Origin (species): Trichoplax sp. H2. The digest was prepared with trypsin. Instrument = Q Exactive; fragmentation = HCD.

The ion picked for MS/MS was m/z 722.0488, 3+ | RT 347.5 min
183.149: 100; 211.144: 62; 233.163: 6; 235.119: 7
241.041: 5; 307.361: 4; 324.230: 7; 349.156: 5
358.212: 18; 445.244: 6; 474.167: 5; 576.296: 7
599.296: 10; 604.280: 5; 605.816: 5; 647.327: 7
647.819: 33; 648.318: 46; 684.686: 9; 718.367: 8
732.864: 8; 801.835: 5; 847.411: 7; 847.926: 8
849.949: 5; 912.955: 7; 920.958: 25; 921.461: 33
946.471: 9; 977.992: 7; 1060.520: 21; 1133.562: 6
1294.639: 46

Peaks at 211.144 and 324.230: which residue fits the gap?
A gap of 113.086 fits leucine or isoleucine (L/I), residue mass 113.084.

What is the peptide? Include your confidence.
IPIFSAAGLPHNDIAAQIC[Carbamidomethyl]R
Posterior probability: 99%

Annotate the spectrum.
576.296 is y4 | 647.327 is y5 | 718.367 is y6 | 946.471 is y8 | 1060.520 is y9 | 599.296 is y10(2+) | 1294.639 is y11 | 647.819 is y11(2+) | 732.864 is y13(2+) | 847.411 is y16(2+) | 920.958 is y17(2+) | 211.144 is b2 | 324.230 is b3 | 849.949 is b17-H2O(2+) | 183.149 is a2 | 235.119 is PH internal | 358.212 is PIF internal | 445.244 is PIFS internal | 648.318 is y11(2+)+i | 921.461 is y17(2+)+i

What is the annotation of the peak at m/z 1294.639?
m/z 1294.639 is labelled y11, which refers to the last 11 residues (PHNDIAAQICR), charge 1+.

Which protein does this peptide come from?
Vacuolar proton pump subunit B (TRIADDRAFT_32492, B3SAY3, Trichoplax adhaerens), residues 168 to 187.

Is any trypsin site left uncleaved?
Missed cleavages: none.